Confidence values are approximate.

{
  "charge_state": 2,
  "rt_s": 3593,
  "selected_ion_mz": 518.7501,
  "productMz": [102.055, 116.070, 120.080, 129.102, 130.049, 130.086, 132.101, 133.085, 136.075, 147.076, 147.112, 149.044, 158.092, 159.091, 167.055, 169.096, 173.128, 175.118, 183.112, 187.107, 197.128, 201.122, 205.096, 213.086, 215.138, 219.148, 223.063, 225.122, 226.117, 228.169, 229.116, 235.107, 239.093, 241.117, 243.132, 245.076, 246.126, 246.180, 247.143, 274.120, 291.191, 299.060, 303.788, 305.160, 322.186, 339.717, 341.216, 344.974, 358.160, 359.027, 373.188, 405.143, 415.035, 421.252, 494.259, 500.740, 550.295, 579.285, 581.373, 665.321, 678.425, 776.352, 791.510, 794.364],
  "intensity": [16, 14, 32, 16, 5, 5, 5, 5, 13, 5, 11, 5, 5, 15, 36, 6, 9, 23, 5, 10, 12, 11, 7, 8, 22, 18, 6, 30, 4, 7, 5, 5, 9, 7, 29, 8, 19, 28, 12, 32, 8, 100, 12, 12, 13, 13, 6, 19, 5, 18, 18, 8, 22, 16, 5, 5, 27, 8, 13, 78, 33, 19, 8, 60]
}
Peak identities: 175.118 = y1 +R, 322.186 = y2 +F, 421.252 = y3 +V, 550.295 = y4 +E, 665.321 = y5 +D, 794.364 = y6 +E, 130.049 = b1 +(ac)-S, 243.132 = b2 +L, 158.092 = y1-NH3, 305.160 = y2-NH3, 776.352 = y6-H2O, 225.122 = b2-H2O, 102.055 = a1, 215.138 = a2, 358.160 = int LED, 120.080 = immonium F
Sequence: (ac)-SLEDEVFR
Certainty: secure, 99%
PTMs: acetylation on the N-terminus | Calculated mass: 1035.4873 Da | Explained intensity: 38% | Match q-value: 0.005 | Source protein: Transcription elongation factor (LOC116297797, A0A6P8I005) | Residues: 2-9 | Observed mass: 1035.486 Da | Order not shown by the fragments: none

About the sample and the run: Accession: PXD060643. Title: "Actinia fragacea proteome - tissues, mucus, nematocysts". This one is from Actinia fragacea. Digestion protease: trypsin. Acquisition: HCD on Q Exactive HF.